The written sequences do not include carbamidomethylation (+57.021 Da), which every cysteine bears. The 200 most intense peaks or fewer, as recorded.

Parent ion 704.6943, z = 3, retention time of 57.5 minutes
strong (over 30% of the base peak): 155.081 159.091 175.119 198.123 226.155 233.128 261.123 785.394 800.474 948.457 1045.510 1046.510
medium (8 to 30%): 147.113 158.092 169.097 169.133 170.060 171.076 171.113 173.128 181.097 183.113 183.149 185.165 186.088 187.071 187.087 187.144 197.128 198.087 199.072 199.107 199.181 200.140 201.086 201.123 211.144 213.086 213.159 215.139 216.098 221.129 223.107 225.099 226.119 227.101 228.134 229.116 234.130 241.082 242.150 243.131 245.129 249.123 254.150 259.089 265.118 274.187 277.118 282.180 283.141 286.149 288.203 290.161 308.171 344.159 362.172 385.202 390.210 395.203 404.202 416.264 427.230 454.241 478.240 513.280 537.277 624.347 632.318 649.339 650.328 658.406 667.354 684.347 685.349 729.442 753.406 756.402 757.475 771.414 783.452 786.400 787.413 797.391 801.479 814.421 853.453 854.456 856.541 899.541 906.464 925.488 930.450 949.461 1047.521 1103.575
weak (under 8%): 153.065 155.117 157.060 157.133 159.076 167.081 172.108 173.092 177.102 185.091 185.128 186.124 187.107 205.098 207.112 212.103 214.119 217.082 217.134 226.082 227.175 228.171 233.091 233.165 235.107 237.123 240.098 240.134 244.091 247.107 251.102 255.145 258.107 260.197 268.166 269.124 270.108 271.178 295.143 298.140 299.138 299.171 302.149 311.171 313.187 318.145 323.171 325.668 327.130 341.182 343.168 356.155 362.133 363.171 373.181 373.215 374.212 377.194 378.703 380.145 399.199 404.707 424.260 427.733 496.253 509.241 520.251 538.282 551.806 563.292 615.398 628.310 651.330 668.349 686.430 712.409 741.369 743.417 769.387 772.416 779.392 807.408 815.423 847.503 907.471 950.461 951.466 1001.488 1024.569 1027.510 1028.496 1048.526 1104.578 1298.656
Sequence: unknown

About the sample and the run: Digestion enzyme: trypsin. Note that fragmentation was by HCD.